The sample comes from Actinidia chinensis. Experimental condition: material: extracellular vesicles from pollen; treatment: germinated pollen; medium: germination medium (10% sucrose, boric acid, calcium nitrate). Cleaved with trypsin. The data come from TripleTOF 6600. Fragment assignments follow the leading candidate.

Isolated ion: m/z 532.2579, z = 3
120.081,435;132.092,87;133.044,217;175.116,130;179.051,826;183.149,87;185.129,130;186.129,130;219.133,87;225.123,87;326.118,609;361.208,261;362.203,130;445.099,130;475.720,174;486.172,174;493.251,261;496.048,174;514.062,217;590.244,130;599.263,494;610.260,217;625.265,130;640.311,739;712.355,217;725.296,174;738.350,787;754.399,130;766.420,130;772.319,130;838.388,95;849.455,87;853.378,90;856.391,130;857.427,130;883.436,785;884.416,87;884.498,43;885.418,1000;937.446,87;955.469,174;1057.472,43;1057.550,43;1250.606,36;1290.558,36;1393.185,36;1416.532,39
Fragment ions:
362.203  y4
493.251  y5 +M
640.311  y6 +F
883.436  y9 +SGV
486.172  b4
599.263  b5 +L
712.355  b6 +L
856.391  b8 +SG
955.469  b9 +V
838.388  b8-H2O
937.446  b9-H2O
120.081  F immonium
133.044  C(cam) immonium
Interpretation: SHTC[Carbamidomethyl]LLSGVFMGSAK (high)
Precursor error: -7.8 ppm; Matched intensity: 37%; Cleavages seen: 7 of 14; Protein: Coatomer subunit gamma (CEY00_Acc07040, A0A2R6RHD0); Residues: 845-859; Taxon: Actinidia chinensis; Precursor neutral mass: 1593.752 Da